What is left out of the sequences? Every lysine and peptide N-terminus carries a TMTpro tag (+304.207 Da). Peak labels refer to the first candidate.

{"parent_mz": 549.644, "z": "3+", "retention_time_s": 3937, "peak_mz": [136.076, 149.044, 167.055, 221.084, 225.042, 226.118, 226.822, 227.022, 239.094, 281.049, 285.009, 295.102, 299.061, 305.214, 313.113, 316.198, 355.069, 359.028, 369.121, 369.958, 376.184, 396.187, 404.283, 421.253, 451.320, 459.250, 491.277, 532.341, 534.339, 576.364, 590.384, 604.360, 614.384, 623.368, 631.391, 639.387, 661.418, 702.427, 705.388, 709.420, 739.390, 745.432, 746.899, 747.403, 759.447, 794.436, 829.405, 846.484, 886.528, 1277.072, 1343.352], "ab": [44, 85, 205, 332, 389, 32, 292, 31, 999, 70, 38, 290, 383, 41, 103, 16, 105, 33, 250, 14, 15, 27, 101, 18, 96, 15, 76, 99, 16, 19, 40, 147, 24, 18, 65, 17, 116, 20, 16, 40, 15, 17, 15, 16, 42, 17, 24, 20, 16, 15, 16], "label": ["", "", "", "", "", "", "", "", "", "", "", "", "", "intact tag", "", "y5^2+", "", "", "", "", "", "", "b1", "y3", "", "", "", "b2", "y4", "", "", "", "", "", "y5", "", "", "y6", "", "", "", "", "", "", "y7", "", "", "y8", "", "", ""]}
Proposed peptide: VQPGDSGAPLFVR [very likely]
Chemical formula: C68[13C]7H120N18[15N]2O21
Theoretical neutral mass: 1645.9112 Da
Bond coverage: 8 of 12
From protein: Peptidase S1 domain-containing protein (Bd3220, Q6MIE1)
Species: Bdellovibrio bacteriovorus
Neutral mass: 1645.910 Da

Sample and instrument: The sample was obtained from Bdellovibrio bacteriovorus HD100. Experimental condition: strain: HD100 and K-12 MG1655; material: cell pellet; genotype: wild type; medium: Ca/HEPES buffer. The sample was digested using trypsin. What were the spectra measured on? Orbitrap Fusion Lumos.